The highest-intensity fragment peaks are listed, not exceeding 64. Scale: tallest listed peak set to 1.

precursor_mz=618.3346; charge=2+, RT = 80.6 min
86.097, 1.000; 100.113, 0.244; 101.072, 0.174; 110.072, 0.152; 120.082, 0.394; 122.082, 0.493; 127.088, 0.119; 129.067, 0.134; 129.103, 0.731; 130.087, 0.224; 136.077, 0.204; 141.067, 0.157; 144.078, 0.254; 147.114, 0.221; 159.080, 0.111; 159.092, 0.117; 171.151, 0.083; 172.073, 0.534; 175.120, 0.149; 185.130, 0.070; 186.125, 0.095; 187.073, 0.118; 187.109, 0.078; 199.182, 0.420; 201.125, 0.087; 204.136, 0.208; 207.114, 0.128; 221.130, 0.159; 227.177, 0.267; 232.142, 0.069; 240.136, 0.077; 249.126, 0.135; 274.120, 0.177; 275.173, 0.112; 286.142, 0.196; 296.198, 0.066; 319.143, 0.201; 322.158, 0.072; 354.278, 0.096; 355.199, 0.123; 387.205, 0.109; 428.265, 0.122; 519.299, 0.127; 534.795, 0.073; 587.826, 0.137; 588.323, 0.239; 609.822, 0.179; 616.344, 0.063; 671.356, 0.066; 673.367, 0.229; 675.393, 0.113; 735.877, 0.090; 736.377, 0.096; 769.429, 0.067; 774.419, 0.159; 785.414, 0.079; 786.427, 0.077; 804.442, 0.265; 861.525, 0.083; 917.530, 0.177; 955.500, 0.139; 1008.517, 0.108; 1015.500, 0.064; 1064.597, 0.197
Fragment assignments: 86.097 is imm. L/I, 101.072 is imm. Q, 120.082 is imm. F, 129.103 is y_1-H2O, 130.087 is y_1-NH3, 144.078 is a_1, 147.114 is y_1, 172.073 is b_1, 186.125 is y_2-H2O, 187.109 is y_2-NH3, 204.136 is y_2, 275.173 is y_3, 319.143 is b_2, 519.299 is y_5, 609.822 is precursor-NH3^2, 675.393 is y_6, 786.427 is y_7-H2O, 804.442 is y_7, 917.530 is y_8, 1015.500 is b_8-NH3, 1064.597 is y_9
Best hit: [+43.0058]-QFIERPFAGK - very likely, 90%
Modified residues: carbamylation on the N-terminus
Cleavages seen: 8 of 9
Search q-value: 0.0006
Measured neutral mass: 1234.655 Da

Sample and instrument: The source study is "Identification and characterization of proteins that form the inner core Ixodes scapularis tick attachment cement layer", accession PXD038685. Species in the dataset: Ixodes scapularis and Oryctolagus cuniculus. Sample details: extract: urea protein extract, trypsin digest. Protease used: trypsin. The spectra were recorded on Q Exactive HF.